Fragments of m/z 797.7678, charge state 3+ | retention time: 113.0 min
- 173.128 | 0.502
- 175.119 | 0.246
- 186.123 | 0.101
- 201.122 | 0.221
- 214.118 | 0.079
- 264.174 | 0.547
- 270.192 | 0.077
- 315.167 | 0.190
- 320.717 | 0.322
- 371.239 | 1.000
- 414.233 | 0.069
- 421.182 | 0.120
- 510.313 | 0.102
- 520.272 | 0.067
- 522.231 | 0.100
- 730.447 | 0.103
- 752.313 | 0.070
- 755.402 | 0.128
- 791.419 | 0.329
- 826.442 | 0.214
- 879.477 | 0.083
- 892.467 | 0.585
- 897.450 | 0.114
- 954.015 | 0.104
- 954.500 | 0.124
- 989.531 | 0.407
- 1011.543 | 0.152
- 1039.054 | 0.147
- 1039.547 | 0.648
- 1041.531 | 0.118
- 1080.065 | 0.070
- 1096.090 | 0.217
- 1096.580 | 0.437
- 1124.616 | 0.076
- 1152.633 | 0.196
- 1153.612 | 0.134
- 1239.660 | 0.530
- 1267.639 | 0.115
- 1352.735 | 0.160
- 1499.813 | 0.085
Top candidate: SLNVALRQELDLFTC[Trioxidation]LRPVR
Reliability: high
Next best: none
Molecular formula: C103H175N31O32S
Monoisotopic mass: 2390.2740 Da
Matched intensity: 82%
Bond coverage: 15 of 19
Protein: Isocitrate dehydrogenase [NADP] (BATR1942_12350, A0ABM5M049)
Neutral mass: 2390.282 Da
Order not fixed by the main ion series: S1-L2, L6-Q8, P18-V19
Fragment annotation: 175.119 y1+ +R; 371.239 y3+ +PV; 186.123 y3++; 264.174 y4++ +R; 320.717 y5++ +L; 791.419 y6+ +C[Trioxidation]; 892.467 y7+ +T; 1039.547 y8+ +F; 520.272 y8++; 1152.633 y9+ +L; 1267.639 y10+ +D; 755.402 y12++ +EL; 954.015 y15++ +LRQ; 989.531 y16++ +A; 1039.054 y17++ +V; 1096.090 y18++ +N; 201.122 b2+ +SL; 315.167 b3+ +N; 414.233 b4+ +V; 1011.543 b9+; 1239.660 b11+ +LD; 1352.735 b12+ +L; 1499.813 b13+ +F; 510.313 y4-NH3+; 173.128 a2+; 214.118 internal NV; 270.192 internal LR; 522.231 internal TC[Trioxidation]LR

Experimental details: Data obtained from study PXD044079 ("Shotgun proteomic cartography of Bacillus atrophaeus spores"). The sample was sourced from Bacillus atrophaeus ATCC 9372. Recorded for this sample: strain: ATCC 9372; material: spores; extract: SDS-PAGE single band, trypsin digest. Digestion protease: trypsin. The peptides were measured on Q Exactive HF.